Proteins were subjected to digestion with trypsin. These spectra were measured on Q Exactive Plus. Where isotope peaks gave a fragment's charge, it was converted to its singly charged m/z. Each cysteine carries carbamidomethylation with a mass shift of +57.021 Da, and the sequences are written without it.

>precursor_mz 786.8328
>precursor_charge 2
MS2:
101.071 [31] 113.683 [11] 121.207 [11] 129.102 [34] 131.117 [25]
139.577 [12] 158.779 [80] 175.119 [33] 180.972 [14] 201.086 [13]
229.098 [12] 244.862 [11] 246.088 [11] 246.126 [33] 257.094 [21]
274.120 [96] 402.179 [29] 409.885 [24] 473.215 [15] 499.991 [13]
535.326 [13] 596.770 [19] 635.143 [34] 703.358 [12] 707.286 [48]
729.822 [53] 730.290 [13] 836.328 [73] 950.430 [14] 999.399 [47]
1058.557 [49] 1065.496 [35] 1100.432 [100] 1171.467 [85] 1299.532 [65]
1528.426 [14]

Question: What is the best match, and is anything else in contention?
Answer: LCQATYEGEWCR - high, 99%

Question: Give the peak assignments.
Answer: 101.07: immonium Q, 175.12: y1, 246.13: a2, 274.12: b2, 402.18: b3, 473.22: b4, 707.29: y5, 730.29: y11++, 836.33: y6, 999.40: y7, 1100.43: y8, 1171.47: y9, 1299.53: y10

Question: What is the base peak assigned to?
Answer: m/z 1100.432, ion y8, the last 8 residues (TYEGEWCR), charge 1+.

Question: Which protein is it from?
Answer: ALS2 C-terminal-like protein (ALS2CL, Q60I27), residues 353 to 364.

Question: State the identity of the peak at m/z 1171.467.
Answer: m/z 1171.467: y9, the last 9 residues (ATYEGEWCR), charge 1+.